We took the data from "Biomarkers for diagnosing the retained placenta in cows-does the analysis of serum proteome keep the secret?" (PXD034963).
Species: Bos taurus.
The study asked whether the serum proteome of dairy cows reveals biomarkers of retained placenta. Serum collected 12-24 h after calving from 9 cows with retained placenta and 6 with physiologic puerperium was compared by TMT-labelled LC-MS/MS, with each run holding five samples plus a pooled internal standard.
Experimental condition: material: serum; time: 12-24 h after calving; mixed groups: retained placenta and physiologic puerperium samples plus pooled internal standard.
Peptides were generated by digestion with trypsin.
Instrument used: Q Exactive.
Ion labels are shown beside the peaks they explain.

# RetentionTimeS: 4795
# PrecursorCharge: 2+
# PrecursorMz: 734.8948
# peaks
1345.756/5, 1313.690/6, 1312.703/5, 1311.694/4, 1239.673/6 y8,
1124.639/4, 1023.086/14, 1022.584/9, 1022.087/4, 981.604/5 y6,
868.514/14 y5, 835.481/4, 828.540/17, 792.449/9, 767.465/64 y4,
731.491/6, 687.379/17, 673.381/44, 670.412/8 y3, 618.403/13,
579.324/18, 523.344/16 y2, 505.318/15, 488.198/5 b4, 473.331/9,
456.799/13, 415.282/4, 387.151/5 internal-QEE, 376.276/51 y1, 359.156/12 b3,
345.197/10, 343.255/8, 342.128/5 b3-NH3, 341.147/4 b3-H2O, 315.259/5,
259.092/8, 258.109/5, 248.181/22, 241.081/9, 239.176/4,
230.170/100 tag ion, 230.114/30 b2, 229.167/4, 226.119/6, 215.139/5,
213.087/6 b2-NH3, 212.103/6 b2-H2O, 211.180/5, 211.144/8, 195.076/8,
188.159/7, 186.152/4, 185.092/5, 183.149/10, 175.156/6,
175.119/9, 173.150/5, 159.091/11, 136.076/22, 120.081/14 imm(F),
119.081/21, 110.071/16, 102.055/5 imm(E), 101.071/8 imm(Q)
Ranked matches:
  TQEELTPFFK[+229.1629] - very strong, 99%
Chemical formula: C66[13C]4H106N13[15N]O20
Cleavages seen: 8 of 9
Protein: Apolipoprotein A-II (APOA2, P81644)
Residues: 68-77
Taxon: Bos taurus
Order not shown by the fragments: T1-Q2